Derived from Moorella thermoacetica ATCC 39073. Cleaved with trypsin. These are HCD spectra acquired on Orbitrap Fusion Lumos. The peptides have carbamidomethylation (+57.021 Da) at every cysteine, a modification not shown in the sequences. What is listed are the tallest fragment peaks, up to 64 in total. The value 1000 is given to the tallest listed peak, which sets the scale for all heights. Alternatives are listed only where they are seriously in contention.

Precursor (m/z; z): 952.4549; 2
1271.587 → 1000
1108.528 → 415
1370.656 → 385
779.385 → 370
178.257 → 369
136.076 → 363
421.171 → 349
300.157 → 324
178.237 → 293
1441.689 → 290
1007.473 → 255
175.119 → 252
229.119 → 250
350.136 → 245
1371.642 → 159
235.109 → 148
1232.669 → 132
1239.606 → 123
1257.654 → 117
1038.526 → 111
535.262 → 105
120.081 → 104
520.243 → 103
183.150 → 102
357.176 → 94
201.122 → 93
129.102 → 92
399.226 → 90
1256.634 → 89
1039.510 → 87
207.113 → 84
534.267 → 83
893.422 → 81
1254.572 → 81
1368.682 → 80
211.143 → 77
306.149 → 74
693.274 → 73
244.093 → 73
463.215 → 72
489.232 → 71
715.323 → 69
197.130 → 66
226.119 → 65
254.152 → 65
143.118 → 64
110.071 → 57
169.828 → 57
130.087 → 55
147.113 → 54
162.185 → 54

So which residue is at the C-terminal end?
R, that is, arginine.

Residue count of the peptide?
17 residues long.

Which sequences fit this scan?
IDAYAVYTNNPFTGAMR
Confidence: 0.99
Also possible: none in contention

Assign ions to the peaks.
imm(F) = 120.081; imm(Y) = 136.076; y(1) = 175.119; a(2) = 201.122; internal AY-CO = 207.113; b(2) = 229.119; internal AY = 235.109; b(3) = 300.157; internal DAY = 350.136; internal DAYA = 421.171; b(4) = 463.215; y(5) = 535.262; y(7) = 779.385; y(8) = 893.422; y(9) = 1007.473; y(10) = 1108.528; y(11)-NH3 = 1254.572; y(11) = 1271.587; y(12) = 1370.656; y(13) = 1441.689

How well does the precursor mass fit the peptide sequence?
That is an error of +1.0 ppm, since the calculated m/z is 952.4540.

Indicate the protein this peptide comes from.
Purine hydroxylase alpha subunit apoprotein (Moth_1226, Q2RJ49), residues 332 to 348.